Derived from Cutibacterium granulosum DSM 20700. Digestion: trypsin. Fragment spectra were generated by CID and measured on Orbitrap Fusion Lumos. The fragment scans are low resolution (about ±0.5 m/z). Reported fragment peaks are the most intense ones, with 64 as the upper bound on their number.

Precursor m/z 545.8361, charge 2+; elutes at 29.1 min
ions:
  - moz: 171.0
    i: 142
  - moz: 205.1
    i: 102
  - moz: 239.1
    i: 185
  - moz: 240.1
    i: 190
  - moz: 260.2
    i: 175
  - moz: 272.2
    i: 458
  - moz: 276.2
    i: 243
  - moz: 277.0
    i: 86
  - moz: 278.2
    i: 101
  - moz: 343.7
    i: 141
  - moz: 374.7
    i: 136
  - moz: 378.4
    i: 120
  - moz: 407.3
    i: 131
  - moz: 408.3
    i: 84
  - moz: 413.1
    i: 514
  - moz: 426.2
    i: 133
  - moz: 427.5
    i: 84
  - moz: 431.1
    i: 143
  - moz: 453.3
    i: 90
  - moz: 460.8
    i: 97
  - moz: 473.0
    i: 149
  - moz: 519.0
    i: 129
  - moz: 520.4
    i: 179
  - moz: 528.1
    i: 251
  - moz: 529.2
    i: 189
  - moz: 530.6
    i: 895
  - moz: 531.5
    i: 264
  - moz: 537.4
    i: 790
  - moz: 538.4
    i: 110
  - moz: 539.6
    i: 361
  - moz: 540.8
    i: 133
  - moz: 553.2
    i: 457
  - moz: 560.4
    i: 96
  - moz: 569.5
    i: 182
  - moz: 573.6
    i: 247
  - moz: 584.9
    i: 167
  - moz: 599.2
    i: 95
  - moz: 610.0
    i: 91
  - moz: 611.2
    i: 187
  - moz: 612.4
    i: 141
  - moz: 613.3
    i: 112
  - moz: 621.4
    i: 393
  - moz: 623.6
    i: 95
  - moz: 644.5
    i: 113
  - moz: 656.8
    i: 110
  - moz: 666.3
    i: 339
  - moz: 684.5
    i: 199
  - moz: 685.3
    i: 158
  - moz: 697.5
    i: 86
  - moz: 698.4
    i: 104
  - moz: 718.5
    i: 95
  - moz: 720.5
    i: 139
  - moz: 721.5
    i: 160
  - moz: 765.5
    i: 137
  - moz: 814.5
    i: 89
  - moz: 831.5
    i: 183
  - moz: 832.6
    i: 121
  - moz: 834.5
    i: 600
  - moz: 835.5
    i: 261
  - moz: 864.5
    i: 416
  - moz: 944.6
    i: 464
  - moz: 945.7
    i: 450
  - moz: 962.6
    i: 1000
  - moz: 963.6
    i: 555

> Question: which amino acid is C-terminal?
Residue: lysine (K).

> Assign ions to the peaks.
ion	m/z
y2	260.2
y3	407.3
y4	520.4
y5	621.4
y6	720.5
y7	834.5
y8	962.6
b6	684.5
b7	831.5
b8	944.6
b2-H2O	239.1
b2-NH3	240.1
b4-NH3	453.3
b7-NH3	814.5
b8²⁺ or y8-H2O²⁺	473.0
b7+i	832.6
y7+i	835.5
y8+i	963.6

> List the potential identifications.
1. KQNVTIFLK (prob. 0.99)

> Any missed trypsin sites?
Yes, 1: after K1.

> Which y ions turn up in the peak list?
y2, y3, y4, y5, y6, y7 and y8.

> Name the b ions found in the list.
b6, b7 and b8.

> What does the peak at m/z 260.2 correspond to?
The annotation at m/z 260.2 is y2, which stands for the last 2 residues (LK), charge 1+.